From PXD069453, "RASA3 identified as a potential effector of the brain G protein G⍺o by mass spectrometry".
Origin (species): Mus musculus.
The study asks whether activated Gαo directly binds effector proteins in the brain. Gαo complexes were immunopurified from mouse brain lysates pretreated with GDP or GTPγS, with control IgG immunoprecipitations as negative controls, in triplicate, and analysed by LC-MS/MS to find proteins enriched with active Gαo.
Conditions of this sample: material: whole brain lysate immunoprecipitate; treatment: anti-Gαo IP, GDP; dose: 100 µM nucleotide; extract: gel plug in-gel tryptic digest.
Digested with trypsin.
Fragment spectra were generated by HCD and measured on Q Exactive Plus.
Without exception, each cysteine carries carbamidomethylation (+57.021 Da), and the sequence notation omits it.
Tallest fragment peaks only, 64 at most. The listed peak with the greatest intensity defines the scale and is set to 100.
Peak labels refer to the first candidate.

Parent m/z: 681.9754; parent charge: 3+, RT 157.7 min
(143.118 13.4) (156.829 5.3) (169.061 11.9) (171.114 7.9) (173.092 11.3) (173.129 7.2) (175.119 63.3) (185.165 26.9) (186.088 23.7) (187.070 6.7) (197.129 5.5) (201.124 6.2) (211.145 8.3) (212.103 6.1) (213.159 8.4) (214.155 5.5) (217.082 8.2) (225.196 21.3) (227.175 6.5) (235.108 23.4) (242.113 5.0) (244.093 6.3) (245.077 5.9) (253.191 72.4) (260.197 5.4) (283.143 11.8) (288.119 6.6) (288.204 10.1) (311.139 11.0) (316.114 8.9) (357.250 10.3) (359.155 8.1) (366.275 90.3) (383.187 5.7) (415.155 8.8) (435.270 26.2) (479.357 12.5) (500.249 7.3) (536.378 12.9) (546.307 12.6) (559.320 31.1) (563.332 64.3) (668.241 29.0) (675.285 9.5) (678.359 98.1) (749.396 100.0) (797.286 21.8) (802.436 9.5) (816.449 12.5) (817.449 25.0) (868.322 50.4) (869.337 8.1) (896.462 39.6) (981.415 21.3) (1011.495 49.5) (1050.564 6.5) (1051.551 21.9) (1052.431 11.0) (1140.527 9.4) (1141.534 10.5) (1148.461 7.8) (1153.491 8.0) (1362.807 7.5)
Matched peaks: 175.119 -> y1 +R, 288.204 -> y2 +L, 435.270 -> y3 +F, 563.332 -> y4 +Q, 678.359 -> y5 +D, 749.396 -> y6 +A, 896.462 -> y7 +F, 1011.495 -> y8 +D, 1140.527 -> y9 +E, 186.088 -> b2 +GQ, 415.155 -> b4 +ND, 675.285 -> b6 +LM[Oxidation], 1148.461 -> b11, 546.307 -> y4-NH3, 169.061 -> b2-NH3, 173.092 -> TA internal, 187.070 -> AD internal, 217.082 -> ED-CO internal, 244.093 -> DQ internal, 245.077 -> ED internal, 316.114 -> AED internal, 359.155 -> GTAE internal, 1141.534 -> y9 M+1
Peptide matches:
- GQNDLM[Oxidation]GTAEDFADQFLR: 0.99
Modified residues: oxidation on M6
Calculated mass: 2042.9004 Da
Error: +2.0 ppm
Cleavages seen: 12 of 17
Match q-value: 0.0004
Taxon: Mus musculus
Precursor neutral mass: 2042.904 Da
Order not shown by the fragments: G1-Q2, N3-D4, L5-M6, G7-A9